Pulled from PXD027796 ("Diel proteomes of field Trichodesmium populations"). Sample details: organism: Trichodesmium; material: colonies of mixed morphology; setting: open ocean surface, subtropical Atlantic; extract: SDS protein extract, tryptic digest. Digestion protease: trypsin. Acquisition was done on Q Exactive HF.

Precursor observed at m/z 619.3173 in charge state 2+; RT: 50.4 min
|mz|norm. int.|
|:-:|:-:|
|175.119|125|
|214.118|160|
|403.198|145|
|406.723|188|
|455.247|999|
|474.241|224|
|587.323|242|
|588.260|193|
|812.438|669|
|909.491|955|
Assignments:
175.119 → y(1)
403.198 → y(3)
474.241 → y(4)
587.323 → y(5)
812.438 → y(7)
406.723 → y(7)++
909.491 → y(8)
455.247 → y(8)++
214.118 → b(2)
Candidate: VNDPPQLANNR - 99%
Formula: C51H84N18O18
Theoretical neutral mass: 1236.6211 Da
Precursor mass error: -0.8 ppm
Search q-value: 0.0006
Measured neutral mass: 1236.620 Da
Residues the ladder does not order: V1-N2, P5-Q6